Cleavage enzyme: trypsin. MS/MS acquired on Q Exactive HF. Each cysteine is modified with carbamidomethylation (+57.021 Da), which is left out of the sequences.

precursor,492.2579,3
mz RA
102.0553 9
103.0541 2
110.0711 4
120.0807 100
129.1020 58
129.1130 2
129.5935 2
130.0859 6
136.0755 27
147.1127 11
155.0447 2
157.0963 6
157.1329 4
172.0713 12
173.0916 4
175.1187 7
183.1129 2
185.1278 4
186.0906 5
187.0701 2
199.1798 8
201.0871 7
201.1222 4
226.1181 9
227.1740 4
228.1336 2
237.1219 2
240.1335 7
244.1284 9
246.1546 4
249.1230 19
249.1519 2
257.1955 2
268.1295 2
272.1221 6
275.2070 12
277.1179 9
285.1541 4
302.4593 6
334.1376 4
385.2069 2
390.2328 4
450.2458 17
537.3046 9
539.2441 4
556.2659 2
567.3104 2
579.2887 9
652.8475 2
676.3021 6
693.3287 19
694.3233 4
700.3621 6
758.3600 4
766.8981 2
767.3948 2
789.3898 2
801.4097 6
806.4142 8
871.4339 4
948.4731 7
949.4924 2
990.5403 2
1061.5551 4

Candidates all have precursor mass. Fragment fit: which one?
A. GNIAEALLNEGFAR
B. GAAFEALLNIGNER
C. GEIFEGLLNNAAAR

Candidate A. b and y ion matches: 10 for A, 1 for B and 3 for C.

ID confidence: confident, 99%
Assignments:
102.0553: immonium E
120.0807: immonium F
129.1130: immonium R
155.0447: b2-NH3
172.0713: b2
175.1187: y1
246.1546: y2
268.1295: b3-NH3
272.1221: int. AEA
285.1541: b3
334.1376: int. EGF
385.2069: int. IAEA
450.2458: y4
539.2441: b6-NH3
556.2659: b6
579.2887: y5
676.3021: y6-NH3
693.3287: y6
700.3621: y13-H2O++
789.3898: y7-NH3
806.4142: y7
990.5403: y9